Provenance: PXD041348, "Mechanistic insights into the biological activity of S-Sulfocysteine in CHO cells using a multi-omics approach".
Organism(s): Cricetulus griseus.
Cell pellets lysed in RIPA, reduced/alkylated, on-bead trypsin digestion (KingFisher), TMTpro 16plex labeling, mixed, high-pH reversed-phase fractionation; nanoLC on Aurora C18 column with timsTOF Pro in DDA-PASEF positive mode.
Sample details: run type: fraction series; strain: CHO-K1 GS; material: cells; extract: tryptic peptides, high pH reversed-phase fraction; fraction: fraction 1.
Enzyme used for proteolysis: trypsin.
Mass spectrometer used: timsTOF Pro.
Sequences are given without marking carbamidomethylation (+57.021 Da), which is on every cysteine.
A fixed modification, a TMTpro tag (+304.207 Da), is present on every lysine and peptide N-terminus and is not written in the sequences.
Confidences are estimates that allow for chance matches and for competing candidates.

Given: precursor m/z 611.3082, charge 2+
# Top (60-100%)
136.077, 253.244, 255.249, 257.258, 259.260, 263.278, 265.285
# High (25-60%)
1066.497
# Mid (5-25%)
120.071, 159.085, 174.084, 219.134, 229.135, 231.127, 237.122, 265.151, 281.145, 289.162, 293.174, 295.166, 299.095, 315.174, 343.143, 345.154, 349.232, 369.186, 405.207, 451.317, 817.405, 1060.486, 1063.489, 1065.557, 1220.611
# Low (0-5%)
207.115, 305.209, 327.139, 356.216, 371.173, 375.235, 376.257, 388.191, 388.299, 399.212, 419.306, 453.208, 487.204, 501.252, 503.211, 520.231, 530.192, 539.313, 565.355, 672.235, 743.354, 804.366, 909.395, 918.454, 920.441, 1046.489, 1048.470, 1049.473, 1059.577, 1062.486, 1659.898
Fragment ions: immonium Y at 136.08, y(3) at 405.21, b(4) at 817.41, b(1) at 376.26, b(2) at 539.31, y(4)-NH3 at 503.21, y(4) at 520.23, b(5) at 918.45
ID: AYYDTER
Chance of being right: 70%
Alternatives: none close
Observed mass: 1220.602 Da